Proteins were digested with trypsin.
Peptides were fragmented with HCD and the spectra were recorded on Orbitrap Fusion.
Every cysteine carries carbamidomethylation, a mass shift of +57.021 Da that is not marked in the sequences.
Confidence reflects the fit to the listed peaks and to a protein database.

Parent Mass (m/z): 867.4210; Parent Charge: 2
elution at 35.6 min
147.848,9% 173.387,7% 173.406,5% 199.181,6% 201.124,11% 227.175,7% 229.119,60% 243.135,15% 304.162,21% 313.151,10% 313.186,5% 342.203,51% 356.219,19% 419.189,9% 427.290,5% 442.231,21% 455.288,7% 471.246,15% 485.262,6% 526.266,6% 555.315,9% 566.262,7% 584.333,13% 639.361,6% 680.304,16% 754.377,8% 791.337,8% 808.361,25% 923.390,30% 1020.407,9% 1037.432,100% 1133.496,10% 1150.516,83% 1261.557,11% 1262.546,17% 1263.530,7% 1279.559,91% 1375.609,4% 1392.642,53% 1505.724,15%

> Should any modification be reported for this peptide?
No modification to report.

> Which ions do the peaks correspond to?
int IL-CO 199.181, a2 201.124, int IL 227.175, b2 229.119, int EI 243.135, y2 304.162, b3 342.203, int EIL 356.219, y3 419.189, a4 427.290, b4 455.288, int EILE 485.262, y4 566.262, b5 584.333, y5 680.304, y6-NH3 791.337, y6 808.361, y7 923.390, y8-NH3 1020.407, y8 1037.432, y9-NH3 1133.496, y9 1150.516, y10-H2O 1261.557, y10 1279.559, y11-NH3 1375.609, y11 1392.642, y12 1505.724

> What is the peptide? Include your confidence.
VEILELNDQNFDER 0.99

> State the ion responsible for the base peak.
m/z 1037.432 is y8: the last 8 residues (NDQNFDER), charge 1+.